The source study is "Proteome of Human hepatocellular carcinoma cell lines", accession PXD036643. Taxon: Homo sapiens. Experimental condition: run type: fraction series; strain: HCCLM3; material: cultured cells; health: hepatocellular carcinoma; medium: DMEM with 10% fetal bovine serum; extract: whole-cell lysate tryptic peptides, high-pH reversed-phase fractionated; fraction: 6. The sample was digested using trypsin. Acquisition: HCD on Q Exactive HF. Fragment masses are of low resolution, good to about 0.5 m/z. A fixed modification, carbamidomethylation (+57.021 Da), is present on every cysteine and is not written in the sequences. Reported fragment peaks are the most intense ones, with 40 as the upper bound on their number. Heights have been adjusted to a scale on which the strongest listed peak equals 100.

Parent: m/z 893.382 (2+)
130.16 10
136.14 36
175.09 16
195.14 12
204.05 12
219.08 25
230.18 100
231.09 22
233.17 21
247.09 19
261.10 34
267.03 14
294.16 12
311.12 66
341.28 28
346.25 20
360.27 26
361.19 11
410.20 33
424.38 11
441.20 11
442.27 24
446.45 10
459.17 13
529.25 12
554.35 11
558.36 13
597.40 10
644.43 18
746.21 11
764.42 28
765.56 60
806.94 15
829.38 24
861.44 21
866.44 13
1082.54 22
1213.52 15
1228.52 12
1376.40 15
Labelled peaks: y2 (204.05) | y3 (341.28) | y4 (442.27) | y5 (529.25) | y6 (644.43) | y9 (1082.54) | y10 (1213.52) | b2 (311.12) | b3 (410.20) | y1-NH3 (130.16)
Sequences that fit:
1. YM(ox)VYMFQYDSTHGK, 99%
Modified residues: oxidation on M2
Molecular formula: C81H112N18O24S2
Theoretical neutral mass: 1784.7538 Da
Explained intensity: 27%
Protein match: Glyceraldehyde-3-phosphate dehydrogenase (GAPDH, P04406)
Protein positions: 42-55
Species: Homo sapiens
Neutral mass: 1784.749 Da
Peptide ends: one end was not made by the enzyme
Order not shown by the fragments: Y1-M2, F6-Y8, G13-K14